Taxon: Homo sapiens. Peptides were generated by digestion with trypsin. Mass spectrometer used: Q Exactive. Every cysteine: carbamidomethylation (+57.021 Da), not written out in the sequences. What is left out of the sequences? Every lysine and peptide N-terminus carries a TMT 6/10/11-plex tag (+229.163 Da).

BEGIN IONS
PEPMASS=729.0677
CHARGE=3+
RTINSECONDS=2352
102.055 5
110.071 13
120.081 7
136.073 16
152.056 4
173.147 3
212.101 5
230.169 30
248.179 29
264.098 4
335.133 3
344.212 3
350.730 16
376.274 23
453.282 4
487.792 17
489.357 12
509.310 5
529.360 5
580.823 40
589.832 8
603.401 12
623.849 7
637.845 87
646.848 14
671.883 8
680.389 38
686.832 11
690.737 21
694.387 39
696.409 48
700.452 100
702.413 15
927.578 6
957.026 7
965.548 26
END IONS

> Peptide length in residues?
The peptide is 13 residues long.

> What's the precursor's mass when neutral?
(m/z − 1.00728) × 3 = 2184.181 Da.

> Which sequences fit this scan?
1) NKFGS[Phospho]ADNIPNLK, 0.99

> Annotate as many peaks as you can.
m/z 376.274: y1
m/z 489.357: y2
m/z 603.401: y3
m/z 700.452: y4
m/z 350.730: y4^2
m/z 927.578: y6
m/z 344.212: b1
m/z 453.282: b4^2
m/z 686.832: b8^2
m/z 487.792: b5-H3PO4^2
m/z 580.823: b7-H3PO4^2
m/z 637.845: b8-H3PO4^2
m/z 694.387: b9-H3PO4^2
m/z 696.409: p-H3PO4^3
m/z 212.101: internal-PN
m/z 120.081: F immonium
m/z 230.169: cleaved tag